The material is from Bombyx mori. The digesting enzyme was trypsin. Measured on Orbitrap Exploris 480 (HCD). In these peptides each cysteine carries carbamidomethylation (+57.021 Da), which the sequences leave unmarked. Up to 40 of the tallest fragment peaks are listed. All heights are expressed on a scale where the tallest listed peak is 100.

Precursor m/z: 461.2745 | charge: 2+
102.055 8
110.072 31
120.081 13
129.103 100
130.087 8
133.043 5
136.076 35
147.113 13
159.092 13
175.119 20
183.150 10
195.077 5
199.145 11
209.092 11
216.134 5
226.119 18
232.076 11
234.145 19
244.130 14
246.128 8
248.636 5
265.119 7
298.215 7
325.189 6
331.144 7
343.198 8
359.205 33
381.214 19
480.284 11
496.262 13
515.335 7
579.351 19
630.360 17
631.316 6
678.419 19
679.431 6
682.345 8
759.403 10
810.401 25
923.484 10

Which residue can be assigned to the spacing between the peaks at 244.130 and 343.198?
The gap comes to 99.068. The residue that fits is valine (V), residue mass 99.068.

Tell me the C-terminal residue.
That is lysine (K).

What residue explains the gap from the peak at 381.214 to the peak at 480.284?
The gap is 99.070, which matches valine (V), residue mass 99.068.

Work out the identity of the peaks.
147.113 = y1+; 234.145 = y2+; 381.214 = y3+; 480.284 = y4+; 579.351 = y5+; 678.419 = y6+; 244.130 = b2+; 343.198 = b3+; 129.103 = y1-H2O+; 130.087 = y1-NH3+; 226.119 = b2-H2O+; 325.189 = b3-H2O+; 216.134 = a2+; 298.215 = internal VVV; 120.081 = F immonium

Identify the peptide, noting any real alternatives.
DKVVVFSK (confident, 99%)
Likely also present: KVACIGAWHPSR, charge 3, m/z 461.24; its peaks: 175.119 = y1+; 359.205 = y3+; 496.262 = y4+; 682.345 = y5+; 810.401 = y7+; 923.484 = y8+